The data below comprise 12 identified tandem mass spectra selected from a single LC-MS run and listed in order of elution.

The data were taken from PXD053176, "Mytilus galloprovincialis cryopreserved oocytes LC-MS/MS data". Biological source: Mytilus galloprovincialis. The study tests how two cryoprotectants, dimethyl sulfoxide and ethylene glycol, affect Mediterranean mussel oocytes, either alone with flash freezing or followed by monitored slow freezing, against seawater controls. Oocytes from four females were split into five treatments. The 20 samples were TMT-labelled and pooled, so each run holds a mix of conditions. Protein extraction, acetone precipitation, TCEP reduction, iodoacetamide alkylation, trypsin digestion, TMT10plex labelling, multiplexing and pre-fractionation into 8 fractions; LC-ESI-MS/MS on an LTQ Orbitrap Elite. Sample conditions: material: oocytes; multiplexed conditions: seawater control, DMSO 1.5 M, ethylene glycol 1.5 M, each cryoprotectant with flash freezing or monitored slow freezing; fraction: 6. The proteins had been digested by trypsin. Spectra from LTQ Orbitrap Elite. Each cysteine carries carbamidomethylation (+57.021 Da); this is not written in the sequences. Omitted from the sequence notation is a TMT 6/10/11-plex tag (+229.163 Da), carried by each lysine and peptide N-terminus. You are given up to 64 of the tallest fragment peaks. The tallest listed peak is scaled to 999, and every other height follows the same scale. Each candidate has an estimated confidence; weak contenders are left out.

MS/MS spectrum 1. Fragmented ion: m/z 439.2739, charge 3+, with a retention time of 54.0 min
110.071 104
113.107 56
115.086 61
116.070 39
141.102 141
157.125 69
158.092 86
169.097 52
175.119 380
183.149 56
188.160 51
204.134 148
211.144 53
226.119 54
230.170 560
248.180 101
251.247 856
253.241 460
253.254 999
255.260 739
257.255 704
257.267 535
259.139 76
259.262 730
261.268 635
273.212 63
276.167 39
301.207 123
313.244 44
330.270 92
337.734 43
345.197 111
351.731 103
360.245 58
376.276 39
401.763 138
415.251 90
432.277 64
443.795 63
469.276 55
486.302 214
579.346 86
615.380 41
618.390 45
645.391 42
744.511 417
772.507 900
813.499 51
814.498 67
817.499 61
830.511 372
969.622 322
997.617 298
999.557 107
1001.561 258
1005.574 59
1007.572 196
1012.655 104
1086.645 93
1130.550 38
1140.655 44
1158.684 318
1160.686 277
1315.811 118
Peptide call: DKQPLTR
Confidence: very likely, 90%
Next best: none
Ions assigned: 175.119 (y1), 276.167 (y2), 486.302 (y4), 345.197 (b1), 351.731 (b2(2+)), 830.511 (b3), 158.092 (y1-NH3), 259.139 (y2-NH3), 469.276 (y4-NH3), 1315.811 (prec), 230.170 (cleaved tag)

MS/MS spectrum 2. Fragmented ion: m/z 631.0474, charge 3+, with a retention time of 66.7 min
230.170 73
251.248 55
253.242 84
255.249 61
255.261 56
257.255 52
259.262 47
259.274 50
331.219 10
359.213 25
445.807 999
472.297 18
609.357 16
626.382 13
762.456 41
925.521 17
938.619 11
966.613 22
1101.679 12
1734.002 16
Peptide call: ELHKYPTSTK
Confidence: very likely, 90%
Next best: none
Ions assigned: 762.456 (y5), 925.521 (y6), 359.213 (b1), 472.297 (b2), 609.357 (b3), 966.613 (b4), 331.219 (a1), 938.619 (a4), 230.170 (cleaved tag)

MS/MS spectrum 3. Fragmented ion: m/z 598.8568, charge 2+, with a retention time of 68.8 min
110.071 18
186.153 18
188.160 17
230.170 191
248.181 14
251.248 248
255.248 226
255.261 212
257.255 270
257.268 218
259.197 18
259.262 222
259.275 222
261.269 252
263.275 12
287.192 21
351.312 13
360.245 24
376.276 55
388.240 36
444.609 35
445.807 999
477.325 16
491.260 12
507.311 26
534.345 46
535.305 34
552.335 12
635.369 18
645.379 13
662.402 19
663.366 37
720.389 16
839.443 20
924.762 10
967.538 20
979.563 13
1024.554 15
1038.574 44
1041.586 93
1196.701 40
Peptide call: GTFQGTK
Confidence: very likely, 90%
Next best: none
Ions assigned: 376.276 (y1), 477.325 (y2), 534.345 (y3), 662.402 (y4), 287.192 (b1), 388.240 (b2), 535.305 (b3), 663.366 (b4), 720.389 (b5), 645.379 (y4-NH3), 259.197 (a1), 360.245 (a2), 507.311 (a3), 635.369 (a4), 1196.701 (prec), 230.170 (cleaved tag)

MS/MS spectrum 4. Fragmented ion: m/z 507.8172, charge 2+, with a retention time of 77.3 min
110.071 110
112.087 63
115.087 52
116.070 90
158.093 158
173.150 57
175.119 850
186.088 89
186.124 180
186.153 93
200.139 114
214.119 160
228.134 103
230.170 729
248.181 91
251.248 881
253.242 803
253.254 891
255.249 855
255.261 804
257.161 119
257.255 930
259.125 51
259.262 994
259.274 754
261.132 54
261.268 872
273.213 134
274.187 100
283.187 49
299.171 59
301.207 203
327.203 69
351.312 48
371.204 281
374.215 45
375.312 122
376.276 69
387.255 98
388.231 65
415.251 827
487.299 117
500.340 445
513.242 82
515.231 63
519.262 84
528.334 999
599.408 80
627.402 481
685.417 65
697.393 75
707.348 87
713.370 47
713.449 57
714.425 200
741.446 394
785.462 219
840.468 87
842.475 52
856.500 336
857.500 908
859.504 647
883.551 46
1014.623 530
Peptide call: ANLVNVR
Confidence: near certain, 98%
Next best: none
Ions assigned: 175.119 (y1), 274.187 (y2), 388.231 (y3), 487.299 (y4), 714.425 (y6), 301.207 (b1), 415.251 (b2), 528.334 (b3), 627.402 (b4), 741.446 (b5), 158.093 (y1-NH3), 257.161 (y2-NH3), 371.204 (y3-NH3), 697.393 (y6-NH3), 273.213 (a1), 387.255 (a2), 500.340 (a3), 599.408 (a4), 713.449 (a5), 1014.623 (prec), 327.203 (int NLV), 112.087 (imm. R-NH3), 230.170 (cleaved tag)

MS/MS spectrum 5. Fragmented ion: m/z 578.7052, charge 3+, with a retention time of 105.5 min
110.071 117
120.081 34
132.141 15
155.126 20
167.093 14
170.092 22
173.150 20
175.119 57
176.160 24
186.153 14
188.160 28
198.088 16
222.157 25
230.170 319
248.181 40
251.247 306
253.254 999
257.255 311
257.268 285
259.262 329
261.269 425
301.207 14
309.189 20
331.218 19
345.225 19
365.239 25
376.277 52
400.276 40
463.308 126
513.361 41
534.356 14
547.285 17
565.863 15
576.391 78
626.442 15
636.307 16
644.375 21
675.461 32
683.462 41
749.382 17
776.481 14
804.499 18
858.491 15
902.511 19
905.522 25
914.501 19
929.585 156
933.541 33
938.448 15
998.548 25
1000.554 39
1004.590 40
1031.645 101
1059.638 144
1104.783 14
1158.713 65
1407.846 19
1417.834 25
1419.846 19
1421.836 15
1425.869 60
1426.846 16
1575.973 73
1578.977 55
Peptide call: TKLEEVISK
Confidence: very likely, 90%
Next best: none
Ions assigned: 376.277 (y1), 463.308 (y2), 576.391 (y3), 675.461 (y4), 804.499 (y5), 933.541 (y6), 331.218 (b1), 1059.638 (b5), 1158.713 (b6), 1031.645 (a5), 230.170 (cleaved tag)
Another precursor seems to contribute: AVIIGHGNVALDVAR (3+), giving 175.119 (y1), 345.225 (y3), 400.276 (b2), 513.361 (b3), 626.442 (b4), 644.375 (y6), 683.462 (b5), 914.501 (y9)

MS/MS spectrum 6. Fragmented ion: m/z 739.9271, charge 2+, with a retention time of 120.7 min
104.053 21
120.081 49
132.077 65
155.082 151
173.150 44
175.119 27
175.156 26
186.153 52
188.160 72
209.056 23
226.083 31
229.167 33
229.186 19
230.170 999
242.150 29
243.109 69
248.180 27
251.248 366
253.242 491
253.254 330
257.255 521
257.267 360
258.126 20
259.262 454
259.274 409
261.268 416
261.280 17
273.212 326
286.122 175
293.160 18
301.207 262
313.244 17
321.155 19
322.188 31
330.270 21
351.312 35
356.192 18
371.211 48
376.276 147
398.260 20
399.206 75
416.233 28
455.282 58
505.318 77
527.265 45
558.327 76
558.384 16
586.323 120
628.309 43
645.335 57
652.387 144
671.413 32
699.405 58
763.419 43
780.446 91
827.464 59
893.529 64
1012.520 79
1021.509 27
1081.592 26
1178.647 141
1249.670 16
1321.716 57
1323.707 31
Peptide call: APGMLQFEK
Confidence: near certain, 99%
Next best: none
Ions assigned: 376.276 (y1), 505.318 (y2), 652.387 (y3), 780.446 (y4), 893.529 (y5), 1081.592 (y7), 1178.647 (y8), 301.207 (b1), 398.260 (b2), 455.282 (b3), 586.323 (b4), 699.405 (b5), 827.464 (b6), 763.419 (y4-NH3), 273.212 (a1), 558.327 (a4), 671.413 (a5), 286.122 (int PGM), 399.206 (int PGML), 527.265 (int PGMLQ), 104.053 (imm. M), 120.081 (imm. F), 230.170 (cleaved tag)

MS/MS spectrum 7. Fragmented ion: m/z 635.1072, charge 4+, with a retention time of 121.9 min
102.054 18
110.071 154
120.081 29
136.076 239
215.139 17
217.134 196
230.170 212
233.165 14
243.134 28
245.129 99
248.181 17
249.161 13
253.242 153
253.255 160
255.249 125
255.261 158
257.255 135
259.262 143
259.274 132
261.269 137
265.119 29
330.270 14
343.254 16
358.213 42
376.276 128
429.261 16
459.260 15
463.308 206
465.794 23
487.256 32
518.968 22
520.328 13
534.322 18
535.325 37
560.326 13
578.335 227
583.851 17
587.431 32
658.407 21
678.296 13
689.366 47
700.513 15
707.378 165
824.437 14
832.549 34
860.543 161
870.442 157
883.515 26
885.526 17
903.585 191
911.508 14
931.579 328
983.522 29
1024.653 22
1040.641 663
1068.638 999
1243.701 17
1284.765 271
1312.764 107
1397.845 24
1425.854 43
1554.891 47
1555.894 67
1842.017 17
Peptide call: KLCAHPFLEIYEDSK
Confidence: near certain, 99%
Next best: none
Ions assigned: 376.276 (y1), 463.308 (y2), 578.335 (y3), 707.378 (y4), 870.442 (y5), 983.522 (y6), 587.431 (b1), 700.513 (b2), 860.543 (b3), 931.579 (b4), 1068.638 (b5), 1312.764 (b7), 1425.854 (b8), 1554.891 (b9), 518.968 (b9(3+)), 560.326 (y3-H2O), 689.366 (y4-H2O), 832.549 (a3), 903.585 (a4), 1040.641 (a5), 1284.765 (a7), 1397.845 (a8), 215.139 (int LE-CO), 217.134 (int PF-CO), 243.134 (int LE), 245.129 (int PF), 358.213 (int PFL), 487.256 (int PFLE), 102.054 (imm. E), 110.071 (imm. H), 120.081 (imm. F), 136.076 (imm. Y), 230.170 (cleaved tag), 1555.894 (b9 iso1)

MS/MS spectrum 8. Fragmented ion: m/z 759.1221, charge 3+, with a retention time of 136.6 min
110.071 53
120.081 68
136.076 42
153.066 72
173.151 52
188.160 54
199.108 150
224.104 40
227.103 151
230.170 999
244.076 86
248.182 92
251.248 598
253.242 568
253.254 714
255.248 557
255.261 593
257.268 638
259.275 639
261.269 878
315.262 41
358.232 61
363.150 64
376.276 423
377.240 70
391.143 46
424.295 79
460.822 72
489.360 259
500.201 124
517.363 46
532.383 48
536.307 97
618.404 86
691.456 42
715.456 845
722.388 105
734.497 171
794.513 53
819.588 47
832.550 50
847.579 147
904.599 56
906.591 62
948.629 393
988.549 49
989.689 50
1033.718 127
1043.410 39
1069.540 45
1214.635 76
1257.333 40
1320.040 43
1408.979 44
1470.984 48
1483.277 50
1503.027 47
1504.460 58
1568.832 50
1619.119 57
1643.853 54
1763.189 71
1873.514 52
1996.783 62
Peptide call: FKITLPEGTDPELK
Confidence: near certain, 99%
Next best: none
Ions assigned: 376.276 (y1), 489.360 (y2), 618.404 (y3), 715.456 (y4), 358.232 (y4(2+)), 988.549 (y7), 1214.635 (y9), 377.240 (b1), 734.497 (b2), 847.579 (b3), 424.295 (b3(2+)), 948.629 (b4), 819.588 (a3), 500.201 (int PEGTD), 120.081 (imm. F), 230.170 (cleaved tag)

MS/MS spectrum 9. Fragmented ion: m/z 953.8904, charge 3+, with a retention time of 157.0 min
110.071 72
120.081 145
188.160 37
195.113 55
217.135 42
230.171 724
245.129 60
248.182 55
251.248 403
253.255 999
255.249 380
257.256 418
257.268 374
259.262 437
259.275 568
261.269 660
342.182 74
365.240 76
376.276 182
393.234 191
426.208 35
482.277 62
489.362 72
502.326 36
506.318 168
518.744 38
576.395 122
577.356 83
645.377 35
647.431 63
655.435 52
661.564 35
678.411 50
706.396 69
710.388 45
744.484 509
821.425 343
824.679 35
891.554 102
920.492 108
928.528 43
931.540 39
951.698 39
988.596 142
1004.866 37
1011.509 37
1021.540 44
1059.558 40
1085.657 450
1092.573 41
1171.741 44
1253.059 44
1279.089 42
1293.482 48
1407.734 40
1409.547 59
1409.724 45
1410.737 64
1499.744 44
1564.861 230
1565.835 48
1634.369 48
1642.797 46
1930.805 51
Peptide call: YLAEDVTAKDPLPPFPASIK
Confidence: near certain, 99%
Next best: none
Ions assigned: 376.276 (y1), 489.362 (y2), 576.395 (y3), 647.431 (y4), 744.484 (y5), 891.554 (y6), 988.596 (y7), 1085.657 (y8), 393.234 (b1), 506.318 (b2), 577.356 (b3), 706.396 (b4), 821.425 (b5), 920.492 (b6), 1021.540 (b7), 1092.573 (b8), 1564.861 (b10), 365.240 (a1), 342.182 (int PPF), 645.377 (int TAKD), 120.081 (imm. F), 230.171 (cleaved tag)

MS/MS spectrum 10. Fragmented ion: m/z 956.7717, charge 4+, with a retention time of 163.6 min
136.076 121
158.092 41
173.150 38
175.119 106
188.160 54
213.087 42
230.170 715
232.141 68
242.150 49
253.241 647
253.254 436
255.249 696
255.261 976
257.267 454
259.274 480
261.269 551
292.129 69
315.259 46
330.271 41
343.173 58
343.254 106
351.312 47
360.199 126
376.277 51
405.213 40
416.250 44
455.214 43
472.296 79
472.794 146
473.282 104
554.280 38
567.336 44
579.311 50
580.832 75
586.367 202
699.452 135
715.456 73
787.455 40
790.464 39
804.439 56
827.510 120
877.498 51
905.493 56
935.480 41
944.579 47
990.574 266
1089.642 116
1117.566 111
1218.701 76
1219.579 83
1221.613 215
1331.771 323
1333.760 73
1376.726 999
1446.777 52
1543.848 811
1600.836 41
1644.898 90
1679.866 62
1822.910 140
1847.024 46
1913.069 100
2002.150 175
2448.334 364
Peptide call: LEKDSETDPSFDKTPDLEVYQILIQGR
Confidence: near certain, 99%
Next best: none
Ions assigned: 175.119 (y1), 232.141 (y2), 360.199 (y3), 473.282 (y4), 586.367 (y5), 699.452 (y6), 827.510 (y7), 990.574 (y8), 1089.642 (y9), 1331.771 (y11), 1543.848 (y13), 1644.898 (y14), 2002.150 (y15), 2448.334 (y19), 343.254 (b1), 472.296 (b2), 944.579 (b4), 472.794 (b4(2+)), 580.832 (b6(2+)), 1376.726 (b8), 1822.910 (b12), 158.092 (y1-NH3), 343.173 (y3-NH3), 315.259 (a1), 213.087 (int DP), 242.150 (int QI), 292.129 (int YQ), 405.213 (int YQI), 455.214 (int PDLE), 554.280 (int PDLEV), 905.493 (int PSFDKT), 136.076 (imm. Y), 230.170 (cleaved tag)

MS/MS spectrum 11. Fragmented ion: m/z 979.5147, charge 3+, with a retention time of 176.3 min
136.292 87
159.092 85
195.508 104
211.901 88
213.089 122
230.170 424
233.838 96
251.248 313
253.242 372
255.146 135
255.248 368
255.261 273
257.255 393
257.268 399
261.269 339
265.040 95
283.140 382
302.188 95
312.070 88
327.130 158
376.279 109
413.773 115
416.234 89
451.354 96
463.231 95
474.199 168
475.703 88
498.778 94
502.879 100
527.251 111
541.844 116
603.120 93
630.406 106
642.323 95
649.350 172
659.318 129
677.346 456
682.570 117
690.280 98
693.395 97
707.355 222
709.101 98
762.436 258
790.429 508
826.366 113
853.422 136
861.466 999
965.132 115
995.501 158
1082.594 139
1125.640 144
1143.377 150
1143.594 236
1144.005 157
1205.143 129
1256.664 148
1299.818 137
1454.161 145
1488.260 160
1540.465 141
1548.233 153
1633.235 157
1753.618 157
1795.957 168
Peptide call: ADNFLAPGQLLPDNFVAACTESK
Confidence: very likely, 90%
Next best: none
Ions assigned: 376.279 (y1), 693.395 (y4), 853.422 (y5), 995.501 (y7), 416.234 (b2), 677.346 (b4), 790.429 (b5), 861.466 (b6), 1143.594 (b9), 1256.664 (b10), 649.350 (a4), 762.436 (a5), 283.140 (int PGQ), 327.130 (int PDN), 474.199 (int PDNF), 230.170 (cleaved tag)

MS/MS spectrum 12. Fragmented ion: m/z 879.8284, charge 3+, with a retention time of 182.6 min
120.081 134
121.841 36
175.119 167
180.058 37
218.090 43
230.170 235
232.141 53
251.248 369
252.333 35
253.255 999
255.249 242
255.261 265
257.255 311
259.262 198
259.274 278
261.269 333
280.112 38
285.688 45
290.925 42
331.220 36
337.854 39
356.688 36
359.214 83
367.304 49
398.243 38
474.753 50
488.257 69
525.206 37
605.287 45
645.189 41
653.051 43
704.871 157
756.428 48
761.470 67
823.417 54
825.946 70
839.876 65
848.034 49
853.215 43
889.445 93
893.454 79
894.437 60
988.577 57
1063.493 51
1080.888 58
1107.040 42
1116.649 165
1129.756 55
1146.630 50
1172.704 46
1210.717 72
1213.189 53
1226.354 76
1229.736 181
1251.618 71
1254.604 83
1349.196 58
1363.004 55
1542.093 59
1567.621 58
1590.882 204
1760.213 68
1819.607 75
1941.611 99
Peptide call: EESKDFVDIGALNGLFVLGR
Confidence: very likely, 90%
Next best: none
Ions assigned: 175.119 (y1), 232.141 (y2), 761.470 (y7), 988.577 (y9), 1116.649 (y11), 1229.736 (y12), 1590.882 (y15), 359.214 (b1), 488.257 (b2), 704.871 (b8(2+)), 331.220 (a1), 120.081 (imm. F), 230.170 (cleaved tag)